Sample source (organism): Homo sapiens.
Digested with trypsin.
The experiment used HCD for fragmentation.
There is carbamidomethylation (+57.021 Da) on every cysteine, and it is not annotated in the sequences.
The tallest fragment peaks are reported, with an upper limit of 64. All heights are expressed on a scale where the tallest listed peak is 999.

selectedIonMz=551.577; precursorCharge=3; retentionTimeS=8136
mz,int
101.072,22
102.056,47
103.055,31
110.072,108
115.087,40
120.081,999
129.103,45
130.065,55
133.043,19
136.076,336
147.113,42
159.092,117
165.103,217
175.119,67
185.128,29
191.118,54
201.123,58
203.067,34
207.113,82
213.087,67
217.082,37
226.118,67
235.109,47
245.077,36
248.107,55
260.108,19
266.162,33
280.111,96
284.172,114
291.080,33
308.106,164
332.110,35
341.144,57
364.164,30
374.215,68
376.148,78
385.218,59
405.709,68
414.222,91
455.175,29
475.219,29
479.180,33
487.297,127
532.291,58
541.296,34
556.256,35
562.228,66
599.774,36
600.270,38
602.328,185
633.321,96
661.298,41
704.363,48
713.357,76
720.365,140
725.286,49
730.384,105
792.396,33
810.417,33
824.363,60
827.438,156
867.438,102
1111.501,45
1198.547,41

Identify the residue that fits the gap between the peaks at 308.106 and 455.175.
Delta = 147.069; match: phenylalanine (F) (residue mass 147.068).

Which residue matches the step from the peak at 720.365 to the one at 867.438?
Observed difference: 147.073. Matching residue: phenylalanine (F). Residue mass: 147.068.

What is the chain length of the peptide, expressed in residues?
Residue count: 13.

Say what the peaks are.
102.056 = imm. E, 110.072 = imm. H, 120.081 = imm. F, 129.103 = y(1)-H2O, 133.043 = imm. C(cam), 147.113 = y(1), 266.162 = y(2)-H2O, 280.111 = a(2), 284.172 = y(2), 308.106 = b(2), 332.110 = internal SN[Deamidated]E, 385.218 = y(3), 455.175 = b(3), 479.180 = internal FSN[Deamidated]E, 532.291 = y(4), 556.256 = y(9)(2+), 599.774 = y(10)(2+), 600.270 = y(10)(2+) M+1, 720.365 = y(6), 867.438 = y(7), 1111.501 = y(9), 1198.547 = y(10)

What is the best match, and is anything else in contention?
FCFSN[Deamidated]EFSTFTHK (0.99)
Further peaks fit a co-eluting peptide: VPDYWYPQDLQAR, charge 3, m/z 550.94; its peaks: 175.119 = y(1), 374.215 = y(3), 475.219 = b(4), 487.297 = y(4), 602.328 = y(5), 661.298 = b(5), 730.384 = y(6), 824.363 = b(6), 827.438 = y(7)